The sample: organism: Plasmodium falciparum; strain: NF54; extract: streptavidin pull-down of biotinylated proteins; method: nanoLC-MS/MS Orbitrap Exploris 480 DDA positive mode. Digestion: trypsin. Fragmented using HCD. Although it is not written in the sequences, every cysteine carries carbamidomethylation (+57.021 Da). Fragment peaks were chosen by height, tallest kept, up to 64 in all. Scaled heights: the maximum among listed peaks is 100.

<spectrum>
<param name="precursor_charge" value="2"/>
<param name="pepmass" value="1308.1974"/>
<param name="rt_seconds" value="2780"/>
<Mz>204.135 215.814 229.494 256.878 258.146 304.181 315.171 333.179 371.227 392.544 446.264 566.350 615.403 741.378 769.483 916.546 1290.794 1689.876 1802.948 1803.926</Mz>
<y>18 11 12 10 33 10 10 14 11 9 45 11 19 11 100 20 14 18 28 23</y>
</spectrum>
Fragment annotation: {"204.14": "y2", "333.18": "y3", "446.26": "y4", "769.48": "y7", "916.55": "y8", "1689.88": "y14", "1802.95": "y15", "258.15": "b3", "371.23": "b4", "315.17": "y3-H2O"}
Rank 1: SVAIAANSVLNECLEQFPLILEGK (90%)
PTMs: only the fixed ones
Formula: C116H191N29O37S
Matched intensity: 70%
Backbone bonds with an ion: 9 of 23
Observed mass: 2614.380 Da